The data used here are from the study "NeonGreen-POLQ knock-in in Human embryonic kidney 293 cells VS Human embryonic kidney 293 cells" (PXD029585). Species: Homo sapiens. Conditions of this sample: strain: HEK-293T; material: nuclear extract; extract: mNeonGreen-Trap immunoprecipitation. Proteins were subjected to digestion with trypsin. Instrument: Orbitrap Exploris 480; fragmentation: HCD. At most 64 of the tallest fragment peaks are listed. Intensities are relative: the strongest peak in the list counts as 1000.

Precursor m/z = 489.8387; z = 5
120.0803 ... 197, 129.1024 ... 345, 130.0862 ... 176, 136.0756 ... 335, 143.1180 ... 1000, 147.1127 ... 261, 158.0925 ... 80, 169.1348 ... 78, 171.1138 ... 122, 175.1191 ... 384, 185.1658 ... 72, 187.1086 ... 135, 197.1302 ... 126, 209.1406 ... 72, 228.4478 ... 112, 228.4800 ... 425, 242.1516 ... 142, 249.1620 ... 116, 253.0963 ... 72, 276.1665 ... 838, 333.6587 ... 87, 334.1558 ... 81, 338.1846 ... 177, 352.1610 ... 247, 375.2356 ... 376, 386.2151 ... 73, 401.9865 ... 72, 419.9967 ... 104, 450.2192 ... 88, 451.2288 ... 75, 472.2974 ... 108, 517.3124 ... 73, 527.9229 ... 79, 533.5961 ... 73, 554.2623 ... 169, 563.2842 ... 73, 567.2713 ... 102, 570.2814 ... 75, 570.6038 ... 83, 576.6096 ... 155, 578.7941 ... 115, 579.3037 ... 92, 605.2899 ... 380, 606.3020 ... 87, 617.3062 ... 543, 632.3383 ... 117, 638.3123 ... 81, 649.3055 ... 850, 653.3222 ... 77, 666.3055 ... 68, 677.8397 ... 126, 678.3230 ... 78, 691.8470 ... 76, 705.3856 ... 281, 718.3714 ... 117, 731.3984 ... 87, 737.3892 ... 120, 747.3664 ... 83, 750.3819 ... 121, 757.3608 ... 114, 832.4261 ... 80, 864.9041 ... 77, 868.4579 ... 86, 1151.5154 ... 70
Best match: VDHVSNYRAPKDSEEIDDVTR (prob. 99%)
Mods: none; Monoisotopic mass: 2444.1568 Da; Intensity explained: 30%; Bond coverage: 10 of 20; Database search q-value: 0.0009; Protein: RNA-binding motif protein, X-linked 2 (RBMX2, Q9Y388); Protein's organism: Homo sapiens; Order not shown by the fragments: V1-H3, S5-P10, K11-D12, S13-E14
Explained peaks:
| m/z | ion |
|---|---|
| 136.0756 | imm(Y) |
| 158.0925 | y1-NH3 |
| 175.1191 | y1 |
| 187.1086 | a2 |
| 276.1665 | y2 |
| 334.1558 | b3-H2O |
| 352.1610 | b3 |
| 375.2356 | y3 |
| 451.2288 | b4 |
| 533.5961 | b14+++ |
| 570.2814 | b10++ |
| 576.6096 | b15+++ |
| 605.2899 | y5 |
| 691.8470 | b12++ |
| 718.3714 | y6 |